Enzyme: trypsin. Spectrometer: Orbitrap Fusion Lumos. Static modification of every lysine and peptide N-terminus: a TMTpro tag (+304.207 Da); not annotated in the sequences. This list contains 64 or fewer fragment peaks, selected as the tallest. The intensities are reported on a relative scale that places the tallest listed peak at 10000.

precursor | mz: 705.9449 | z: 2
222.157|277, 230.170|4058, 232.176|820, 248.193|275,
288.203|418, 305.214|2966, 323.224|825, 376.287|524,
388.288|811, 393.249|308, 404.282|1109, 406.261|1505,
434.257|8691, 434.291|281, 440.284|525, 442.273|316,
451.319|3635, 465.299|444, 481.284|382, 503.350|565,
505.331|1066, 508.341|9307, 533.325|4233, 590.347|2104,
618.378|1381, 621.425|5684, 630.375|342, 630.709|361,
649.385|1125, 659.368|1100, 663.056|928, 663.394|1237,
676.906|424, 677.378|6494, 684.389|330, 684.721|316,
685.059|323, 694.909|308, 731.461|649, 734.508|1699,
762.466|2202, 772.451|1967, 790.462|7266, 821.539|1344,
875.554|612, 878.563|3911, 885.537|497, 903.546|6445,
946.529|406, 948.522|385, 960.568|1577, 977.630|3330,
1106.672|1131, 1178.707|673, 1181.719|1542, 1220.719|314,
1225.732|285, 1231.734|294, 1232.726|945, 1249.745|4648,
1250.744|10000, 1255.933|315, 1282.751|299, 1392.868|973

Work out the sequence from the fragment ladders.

Converting the precursor at m/z 705.9449 (2+) to neutral mass gives 1409.875 Da.

Starting from water plus a proton (19.018), the y series reads from the C-terminus:
y1 451.319: +432.301 = K(+304.21)
y2 508.341: +57.022 = G
y3 621.425: +113.084 = L/I
y4 734.508: +113.083 = L/I
y5 821.539: +87.031 = S
y6 878.563: +57.024 = G
y7 977.630: +99.067 = V
Gap from the last y ion to MH+: 433.25 = E with the terminal +304.21

b ladder as read from the N-terminus, with a proton (1.007) as the base:
b1 434.257: +433.250 = E with the terminal +304.21
b2 533.325: +99.068 = V
b3 590.347: +57.022 = G
b4 677.378: +87.031 = S
b5 790.462: +113.084 = L/I
b6 903.546: +113.084 = L/I
b7 960.568: +57.022 = G
Last b -> MH+ - H2O (whole peptide): 432.30 = K(+304.21)

The spectrum is assigned to EVGSIIGK, calculated mass 1409.874 Da. The ladders do not distinguish L from I.

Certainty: 0.99
What each peak is: {"305.21": "tag ion", "406.26": "a1", "434.26": "b1", "434.29": "y1-NH3", "451.32": "y1", "505.33": "a2", "508.34": "y2", "533.33": "b2", "590.35": "b3", "621.43": "y3", "649.39": "a4", "659.37": "b4-H2O", "677.38": "b4", "734.51": "y4", "762.47": "a5", "772.45": "b5-H2O", "790.46": "b5", "821.54": "y5", "875.55": "a6", "878.56": "y6", "885.54": "b6-H2O", "903.55": "b6", "960.57": "b7", "977.63": "y7"}